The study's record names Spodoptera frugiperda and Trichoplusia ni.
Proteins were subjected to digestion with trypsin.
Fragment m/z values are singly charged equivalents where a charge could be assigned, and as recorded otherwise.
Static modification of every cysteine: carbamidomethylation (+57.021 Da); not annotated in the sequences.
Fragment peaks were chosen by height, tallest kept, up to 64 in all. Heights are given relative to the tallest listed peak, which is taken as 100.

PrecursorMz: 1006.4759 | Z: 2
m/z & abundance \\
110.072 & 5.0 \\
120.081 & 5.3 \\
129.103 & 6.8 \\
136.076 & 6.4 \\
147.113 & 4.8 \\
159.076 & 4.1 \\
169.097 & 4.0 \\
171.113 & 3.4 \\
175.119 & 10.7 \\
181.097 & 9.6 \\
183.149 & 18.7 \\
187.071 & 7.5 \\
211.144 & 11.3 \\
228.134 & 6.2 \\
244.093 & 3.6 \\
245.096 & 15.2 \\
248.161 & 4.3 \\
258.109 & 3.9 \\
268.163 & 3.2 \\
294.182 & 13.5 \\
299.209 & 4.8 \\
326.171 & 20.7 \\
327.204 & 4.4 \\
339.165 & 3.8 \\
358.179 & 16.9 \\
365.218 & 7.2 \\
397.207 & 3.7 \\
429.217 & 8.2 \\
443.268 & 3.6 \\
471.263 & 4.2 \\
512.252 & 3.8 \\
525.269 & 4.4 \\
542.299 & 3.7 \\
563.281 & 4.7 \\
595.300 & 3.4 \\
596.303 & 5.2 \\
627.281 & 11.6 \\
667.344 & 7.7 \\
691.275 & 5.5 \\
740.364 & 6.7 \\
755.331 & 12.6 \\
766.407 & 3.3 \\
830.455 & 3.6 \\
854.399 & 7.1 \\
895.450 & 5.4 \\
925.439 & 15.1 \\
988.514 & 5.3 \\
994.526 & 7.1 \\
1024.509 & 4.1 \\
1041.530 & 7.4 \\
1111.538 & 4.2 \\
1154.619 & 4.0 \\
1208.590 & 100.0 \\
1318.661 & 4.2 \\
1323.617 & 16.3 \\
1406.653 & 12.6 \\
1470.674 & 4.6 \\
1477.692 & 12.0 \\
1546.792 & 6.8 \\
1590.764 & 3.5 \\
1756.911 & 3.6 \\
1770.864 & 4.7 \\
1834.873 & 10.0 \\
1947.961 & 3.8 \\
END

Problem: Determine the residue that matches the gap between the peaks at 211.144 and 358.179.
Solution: The interval measures 147.035 and matches methionine (M) with oxidation, residue mass 147.035.

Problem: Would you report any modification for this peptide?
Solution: Yes, the peptide carries oxidation on M3 and oxidation on M6.

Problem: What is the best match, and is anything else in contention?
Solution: IPM(ox)LAM(ox)DPSVAVCFLCR (confidence 0.99)

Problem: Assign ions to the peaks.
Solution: y1 (175.119), y4 (595.300), y5 (755.331), y6 (854.399), y7 (925.439), y8 (1024.509), y9 (1111.538), y10 (1208.590), y11 (1323.617), b2 (211.144), b3 (358.179), b4 (471.263), b5 (542.299), y12-CH4SO (1406.653), y13-CH4SO (1477.692), y16-CH4SO (1834.873), b3-CH4SO (294.182), b7-CH4SO (740.364), a2 (183.149), a4 (443.268), internal VA (171.113), internal PM(ox) (245.096), internal PM(ox)LA (429.217), internal PM(ox)LAM(ox)D (691.275), immonium F (120.081)

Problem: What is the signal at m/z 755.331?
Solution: For m/z 755.331, the assignment is y5: the last 5 residues (CFLCR), charge 1+.

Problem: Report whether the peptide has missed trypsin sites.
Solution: Zero.

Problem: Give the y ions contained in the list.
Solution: y1, y4, y5, y6, y7, y8, y9, y10 and y11.

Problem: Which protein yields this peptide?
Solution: Cysteine protease (LOC118273321, A0A2H1WGE5, Spodoptera frugiperda), residues 297 to 313; number of other genes with the same peptide: 1.